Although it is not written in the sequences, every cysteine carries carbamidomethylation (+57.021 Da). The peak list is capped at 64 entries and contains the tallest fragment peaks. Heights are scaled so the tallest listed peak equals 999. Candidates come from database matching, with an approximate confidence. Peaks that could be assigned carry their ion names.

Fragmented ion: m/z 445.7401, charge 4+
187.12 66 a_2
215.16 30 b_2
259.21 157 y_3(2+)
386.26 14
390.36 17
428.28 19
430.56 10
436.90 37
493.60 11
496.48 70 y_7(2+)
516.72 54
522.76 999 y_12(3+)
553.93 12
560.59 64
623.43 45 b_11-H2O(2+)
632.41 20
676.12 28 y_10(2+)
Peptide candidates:
#1 TLSKETEVIFDWRR (0.99)
Modified residues: none
Mass error: -0.1 ppm
Explained intensity: 84%
Cleavages seen: 4 of 13
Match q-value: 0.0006
Protein's organism: Staphylococcus aureus
Measured neutral mass: 1778.931 Da

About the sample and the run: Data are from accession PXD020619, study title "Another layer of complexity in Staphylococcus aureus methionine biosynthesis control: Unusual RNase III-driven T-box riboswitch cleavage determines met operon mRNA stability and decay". This one is from Staphylococcus aureus subsp. aureus str. Newman. The sample: strain: Newman; material: cells; medium: chemically defined medium without methionine; treatment: methionine addition after methionine deprivation; dose: 10 mM methionine. Protease used: trypsin. The fragment scans are low resolution (about ±0.5 m/z).